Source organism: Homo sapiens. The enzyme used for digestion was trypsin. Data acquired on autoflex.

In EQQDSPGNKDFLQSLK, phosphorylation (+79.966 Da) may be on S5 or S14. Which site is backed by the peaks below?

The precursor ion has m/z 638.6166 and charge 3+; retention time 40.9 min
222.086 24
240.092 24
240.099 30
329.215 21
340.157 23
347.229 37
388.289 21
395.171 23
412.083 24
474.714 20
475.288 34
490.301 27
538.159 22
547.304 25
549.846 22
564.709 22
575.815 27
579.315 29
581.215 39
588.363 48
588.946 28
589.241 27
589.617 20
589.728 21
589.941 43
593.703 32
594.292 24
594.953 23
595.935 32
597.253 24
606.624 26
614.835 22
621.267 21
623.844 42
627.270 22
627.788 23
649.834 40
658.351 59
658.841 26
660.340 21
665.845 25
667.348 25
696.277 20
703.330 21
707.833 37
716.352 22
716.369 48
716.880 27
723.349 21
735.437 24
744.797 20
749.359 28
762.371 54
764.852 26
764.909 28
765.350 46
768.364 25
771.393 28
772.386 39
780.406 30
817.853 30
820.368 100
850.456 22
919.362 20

S5 is the modified position, so the peptide reads EQQDS(ph)PGNKDFLQSLK. When tested against y3 at 347.229, y5 at 588.363 and y11++ at 623.844, the placement at S5 holds and the placement at S14 does not.

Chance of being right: 0.99
Peaks accounted for:
  347.23 y3
  475.29 y4
  588.36 y5
  735.44 y6
  850.46 y7
  623.84 y11++
  764.85 y13++
  329.22 y3-H2O
  614.84 y11-H2O++
  658.35 y12-H3PO4++
  820.37 y14-NH3++
  240.10 b2-H2O
  581.22 b10-H2O++
  765.35 y13++ M+1